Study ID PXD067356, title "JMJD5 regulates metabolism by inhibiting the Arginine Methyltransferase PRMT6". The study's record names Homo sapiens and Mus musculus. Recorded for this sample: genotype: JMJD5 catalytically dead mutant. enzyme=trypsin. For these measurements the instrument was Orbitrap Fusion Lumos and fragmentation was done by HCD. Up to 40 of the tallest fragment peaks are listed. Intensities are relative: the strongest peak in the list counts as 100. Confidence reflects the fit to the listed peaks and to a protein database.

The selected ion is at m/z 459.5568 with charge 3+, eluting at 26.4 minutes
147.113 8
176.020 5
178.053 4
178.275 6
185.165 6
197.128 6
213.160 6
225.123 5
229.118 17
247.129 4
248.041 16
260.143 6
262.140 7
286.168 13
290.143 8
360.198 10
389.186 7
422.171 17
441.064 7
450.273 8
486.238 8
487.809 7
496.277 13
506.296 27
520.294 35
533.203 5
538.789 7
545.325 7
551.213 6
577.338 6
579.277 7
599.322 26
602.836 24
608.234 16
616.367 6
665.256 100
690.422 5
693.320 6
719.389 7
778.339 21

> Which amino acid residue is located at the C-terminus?
Residue: lysine (K).

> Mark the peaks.
147.113 -> y1+, 262.140 -> y2+, 422.171 -> y3+, 551.213 -> y4+, 608.234 -> y5+, 665.256 -> y6+, 778.339 -> y7+, 260.143 -> b2+, 389.186 -> b3+, 486.238 -> b4+, 599.322 -> b5+, 533.203 -> y4-H2O+

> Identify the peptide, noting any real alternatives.
MKEPLLGGEC[+57.0215]DK - very strong, 99%

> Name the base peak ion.
The peak at m/z 665.256 is the ion y6+, which here means the last 6 residues (GGECDK), charge 1+.

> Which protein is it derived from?
Zinc finger MYM-type protein 1 (ZMYM1, Q5SVZ6, Homo sapiens), residues 1 to 12.